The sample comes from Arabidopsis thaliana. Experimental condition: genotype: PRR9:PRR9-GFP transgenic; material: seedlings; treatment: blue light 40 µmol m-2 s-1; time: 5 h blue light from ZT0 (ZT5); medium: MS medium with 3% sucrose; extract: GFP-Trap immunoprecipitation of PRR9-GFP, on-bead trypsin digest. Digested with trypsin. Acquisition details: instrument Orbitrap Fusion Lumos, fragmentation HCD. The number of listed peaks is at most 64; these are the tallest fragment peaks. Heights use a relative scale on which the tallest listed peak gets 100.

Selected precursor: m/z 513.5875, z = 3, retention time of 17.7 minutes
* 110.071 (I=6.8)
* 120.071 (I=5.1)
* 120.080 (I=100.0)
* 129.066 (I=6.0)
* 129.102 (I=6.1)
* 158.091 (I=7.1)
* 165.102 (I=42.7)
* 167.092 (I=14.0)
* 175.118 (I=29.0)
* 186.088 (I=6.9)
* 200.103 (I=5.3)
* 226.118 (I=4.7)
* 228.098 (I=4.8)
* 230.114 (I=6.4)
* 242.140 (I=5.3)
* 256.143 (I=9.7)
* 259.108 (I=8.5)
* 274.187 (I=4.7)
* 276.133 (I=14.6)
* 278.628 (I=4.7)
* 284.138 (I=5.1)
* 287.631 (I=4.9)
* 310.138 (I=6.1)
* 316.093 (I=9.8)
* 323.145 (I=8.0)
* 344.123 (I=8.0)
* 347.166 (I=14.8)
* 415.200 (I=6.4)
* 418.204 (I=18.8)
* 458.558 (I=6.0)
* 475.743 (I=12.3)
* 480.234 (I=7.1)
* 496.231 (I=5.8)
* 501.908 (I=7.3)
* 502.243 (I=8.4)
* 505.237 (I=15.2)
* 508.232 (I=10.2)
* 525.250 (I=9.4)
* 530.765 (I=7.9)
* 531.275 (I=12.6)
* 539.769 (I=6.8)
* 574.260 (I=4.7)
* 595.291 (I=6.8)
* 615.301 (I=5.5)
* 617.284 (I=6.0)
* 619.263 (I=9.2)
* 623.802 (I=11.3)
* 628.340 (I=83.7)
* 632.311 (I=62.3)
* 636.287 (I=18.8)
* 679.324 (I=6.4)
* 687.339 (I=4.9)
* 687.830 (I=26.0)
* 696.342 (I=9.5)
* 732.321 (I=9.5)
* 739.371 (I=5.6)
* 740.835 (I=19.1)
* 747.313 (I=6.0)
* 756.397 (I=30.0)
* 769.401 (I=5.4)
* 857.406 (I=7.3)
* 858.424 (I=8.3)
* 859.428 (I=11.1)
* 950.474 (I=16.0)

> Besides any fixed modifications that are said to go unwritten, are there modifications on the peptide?
Yes. Modification list: carbamidomethylation on H6.

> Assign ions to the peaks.
110.071 (H immonium), 120.080 (F immonium), 158.091 (y1-NH3), 175.118 (y1), 186.088 (internal QG), 226.118 (internal QP), 259.108 (b2-NH3), 274.187 (y2), 276.133 (b2), 323.145 (internal QH(+57.02)), 475.743 (y7++), 530.765 (y8-H2O++), 539.769 (y8++), 595.291 (y9-NH3++), 623.802 (y10-NH3++), 628.340 (y5), 632.311 (y10++), 687.339 (y11-H2O++), 687.830 (y11-NH3++), 696.342 (y11++), 739.371 (y6-NH3), 756.397 (y6), 950.474 (y7)

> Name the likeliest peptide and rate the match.
FQGQQH(+57.02)QPEQVR [good]